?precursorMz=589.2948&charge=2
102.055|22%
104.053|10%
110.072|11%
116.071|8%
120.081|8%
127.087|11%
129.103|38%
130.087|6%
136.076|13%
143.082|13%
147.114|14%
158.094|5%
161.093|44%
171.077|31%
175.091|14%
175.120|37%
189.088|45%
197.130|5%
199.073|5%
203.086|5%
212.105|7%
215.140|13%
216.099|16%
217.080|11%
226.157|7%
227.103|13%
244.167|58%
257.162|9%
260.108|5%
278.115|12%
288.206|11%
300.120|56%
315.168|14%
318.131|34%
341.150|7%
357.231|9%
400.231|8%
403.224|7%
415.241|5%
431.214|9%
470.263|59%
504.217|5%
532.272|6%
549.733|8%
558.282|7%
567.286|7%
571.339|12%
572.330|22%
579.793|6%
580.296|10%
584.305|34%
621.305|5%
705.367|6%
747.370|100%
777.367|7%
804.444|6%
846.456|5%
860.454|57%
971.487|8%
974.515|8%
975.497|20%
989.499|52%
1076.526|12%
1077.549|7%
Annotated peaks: 102.055 (imm. E) | 129.103 (y1-H2O) | 130.087 (y1-NH3) | 136.076 (imm. Y) | 147.114 (y1) | 161.093 (a2) | 171.077 (b2-H2O) | 189.088 (b2) | 212.105 (internal NP) | 226.157 (y2-H2O) | 227.103 (internal PE) | 244.167 (y2) | 278.115 (internal YN) | 300.120 (b3-H2O) | 318.131 (b3) | 341.150 (internal NPE) | 403.224 (a4) | 431.214 (b4) | 470.263 (y4) | 567.286 (y5-NH3) | 584.305 (y5) | 747.370 (y6) | 860.454 (y7) | 971.487 (y8-H2O) | 989.499 (y8) | 1076.526 (y9)
Potential peptides:
#1 TSEIYNPEPK 99%
PTMs: none | Chemical formula: C52H80N12O19 | Theoretical neutral mass: 1176.5663 Da | Precursor error: +7.4 ppm | Intensity explained: 67% | Cleavages seen: 8 of 9 | Source protein: CBS domain Related protein (MMP0420, Q6M051) | Protein's organism: Methanococcus maripaludis | Measured neutral mass: 1176.575 Da | Order taken from the database: P7-E8

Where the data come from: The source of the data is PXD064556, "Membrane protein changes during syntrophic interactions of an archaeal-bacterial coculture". The study's record names Nitratidesulfovibrio vulgaris str. Hildenborough and Methanococcus maripaludis S2. Experimental condition: material: whole cells; medium: CCMA medium, anaerobic, 37 °C; time: stationary phase. Protease: trypsin. MS/MS on Orbitrap Exploris 480, fragmentation by HCD.